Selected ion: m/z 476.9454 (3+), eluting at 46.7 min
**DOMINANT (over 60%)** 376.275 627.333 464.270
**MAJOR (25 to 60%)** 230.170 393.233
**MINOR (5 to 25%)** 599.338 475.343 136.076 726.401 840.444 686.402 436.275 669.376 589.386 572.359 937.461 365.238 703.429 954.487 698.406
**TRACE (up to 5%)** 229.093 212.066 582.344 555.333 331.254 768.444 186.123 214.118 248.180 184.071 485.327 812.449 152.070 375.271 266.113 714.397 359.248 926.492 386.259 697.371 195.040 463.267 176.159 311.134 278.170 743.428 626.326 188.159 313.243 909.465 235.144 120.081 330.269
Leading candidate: [TMT6plex]-YAYVNNVK[TMT6plex]
Match confidence: 99%
Other contenders: none close
Modified residues: a TMT 6/10/11-plex tag on the N-terminus and a TMT 6/10/11-plex tag on K8 | Chemical formula: C61[13C]8H107N13[15N]2O17 | Monoisotopic mass: 1427.8178 Da | Precursor mass error: -2.4 ppm | Matched intensity: 89% | Bond coverage: 7 of 7 | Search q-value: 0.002 | Observed mass: 1427.814 Da
Matched peaks: 376.275 y1 | 475.343 y2 | 589.386 y3 | 703.429 y4 | 393.233 b1 | 464.270 b2 | 627.333 b3 | 726.401 b4 | 840.444 b5 | 954.487 b6 | 359.248 y1-NH3 | 572.359 y3-NH3 | 686.402 y4-NH3 | 937.461 b6-NH3 | 365.238 a1 | 436.275 a2 | 599.338 a3 | 698.406 a4 | 812.449 a5 | 926.492 a6 | 186.123 internal-VN-CO | 214.118 internal-VN | 229.093 internal-NN | 136.076 Y immonium | 230.170 whole tag

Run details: Species sampled: Drosophila melanogaster. Recorded for this sample: run type: fraction series; strain: w1118; material: thorax (skeletal muscle), male; mixed conditions: age 1 week and 8 weeks; fraction: 2. The proteins were cleaved with trypsin. MS instrument: Orbitrap Fusion | fragmentation: HCD.